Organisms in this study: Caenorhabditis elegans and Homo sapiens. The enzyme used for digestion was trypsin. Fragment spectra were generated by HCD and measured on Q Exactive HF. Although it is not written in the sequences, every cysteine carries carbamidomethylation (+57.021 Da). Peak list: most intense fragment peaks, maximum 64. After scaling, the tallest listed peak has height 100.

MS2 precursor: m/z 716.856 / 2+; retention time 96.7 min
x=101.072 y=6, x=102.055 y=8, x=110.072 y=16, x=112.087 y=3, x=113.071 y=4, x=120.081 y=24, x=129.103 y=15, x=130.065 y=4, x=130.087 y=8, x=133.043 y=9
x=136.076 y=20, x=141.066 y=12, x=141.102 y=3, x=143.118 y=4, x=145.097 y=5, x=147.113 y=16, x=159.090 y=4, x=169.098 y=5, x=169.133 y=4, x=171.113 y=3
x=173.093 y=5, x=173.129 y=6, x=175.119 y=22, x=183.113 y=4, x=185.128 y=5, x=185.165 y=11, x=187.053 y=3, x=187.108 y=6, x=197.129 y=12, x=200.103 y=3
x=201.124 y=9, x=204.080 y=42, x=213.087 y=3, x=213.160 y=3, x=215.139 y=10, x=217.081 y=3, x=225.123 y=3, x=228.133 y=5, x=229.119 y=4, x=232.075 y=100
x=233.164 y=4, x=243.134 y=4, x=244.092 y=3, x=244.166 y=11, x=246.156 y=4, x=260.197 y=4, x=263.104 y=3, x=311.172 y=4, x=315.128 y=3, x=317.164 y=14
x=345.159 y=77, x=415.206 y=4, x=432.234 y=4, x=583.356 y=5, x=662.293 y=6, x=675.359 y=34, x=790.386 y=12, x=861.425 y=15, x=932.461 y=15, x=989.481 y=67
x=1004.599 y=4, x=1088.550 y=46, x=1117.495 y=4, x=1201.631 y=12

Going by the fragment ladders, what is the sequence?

The neutral mass of the precursor (m/z 716.856, 2+) is 1431.697 Da.

The y series goes from the C-terminus, and its starting value is water plus a proton (19.018):
y1 175.119: +156.101 = R
y2 246.156: +71.037 = A
y3 432.234: +186.078 = W
y 675.359: +243.125 = possibly D + K, or R + S (order not shown)
y 790.386: +115.027 = D
y 861.425: +71.039 = A
y 932.461: +71.036 = A
y 989.481: +57.020 = G
y 1088.550: +99.069 = V
y 1201.631: +113.081 = L/I
The last y ion falls 231.07 short of MH+, which corresponds to possibly A + C(+57.02) (order not shown)

b series (read from the N-terminus; start 1.007, a proton):
b2 232.075: +231.068 = possibly A + C(+57.02) (order not shown)
b3 345.159: +113.084 = L/I

So far the sequence reads {231.068}LVGAAD{243.125}WAR, with masses in place of the unread parts. Read L as L or I.

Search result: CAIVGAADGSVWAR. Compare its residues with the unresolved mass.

- C(+57.02)A: calculated 231.068, observed 231.068
- GSV: calculated 243.122, observed 243.125
Calculated mass 1431.693 Da; observed 1431.697 Da.

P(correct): 0.99
Ion assignments:
112.087 → R-NH3 immonium
133.043 → a_1
159.090 → W immonium
169.098 → int SV-H2O
175.119 → y_1
185.128 → int AI
185.165 → int IV-CO
187.108 → int SV
200.103 → int GAA
204.080 → a_2
213.160 → int IV
228.133 → int VGA
232.075 → b_2
244.092 → int ADG
246.156 → y_2
315.128 → int GAAD
317.164 → a_3
345.159 → b_3
415.206 → y_3-NH3
432.234 → y_3
675.359 → y_6
790.386 → y_7
861.425 → y_8
932.461 → y_9
989.481 → y_10
1088.550 → y_11
1201.631 → y_12